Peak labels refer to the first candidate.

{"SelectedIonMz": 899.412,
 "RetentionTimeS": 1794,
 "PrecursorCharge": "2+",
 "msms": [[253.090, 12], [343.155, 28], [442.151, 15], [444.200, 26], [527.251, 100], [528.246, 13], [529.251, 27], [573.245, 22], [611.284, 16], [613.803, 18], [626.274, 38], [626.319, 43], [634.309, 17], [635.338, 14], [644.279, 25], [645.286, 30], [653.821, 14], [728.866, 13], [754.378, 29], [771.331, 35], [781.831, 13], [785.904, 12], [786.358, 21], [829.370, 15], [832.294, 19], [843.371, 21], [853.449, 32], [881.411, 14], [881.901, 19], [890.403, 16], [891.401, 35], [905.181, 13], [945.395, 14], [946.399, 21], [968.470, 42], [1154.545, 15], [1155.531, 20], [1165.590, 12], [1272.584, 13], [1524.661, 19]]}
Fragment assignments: y4 (527.25); y5 (626.32); y6 (754.38); y7 (853.45); y8 (968.47); y9 (1154.55); b4 (343.16); b5 (444.20); b6 (573.25); b7 (644.28); b9 (945.40); b7-18 (626.27); prec-18^2 (890.40); int HD (253.09)
Match: IGGDTEAWDVQVHDQK (prob. 99%)
Modified residues: none | Calculated mass: 1796.8329 Da | Intensity explained: 48% | Bonds covered: 9 of 15 | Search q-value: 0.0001 | Precursor neutral mass: 1796.809 Da | Specificity: one end was not made by the enzyme | Residues the ladder does not order: I1-D4, H13-K16

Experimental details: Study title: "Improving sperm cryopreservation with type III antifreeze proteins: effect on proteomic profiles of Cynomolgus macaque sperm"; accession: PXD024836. Experimental condition: organism: Macaca fascicularis; material: sperm. The peptides result from digestion with trypsin. Instrument for these spectra: timsTOF Pro.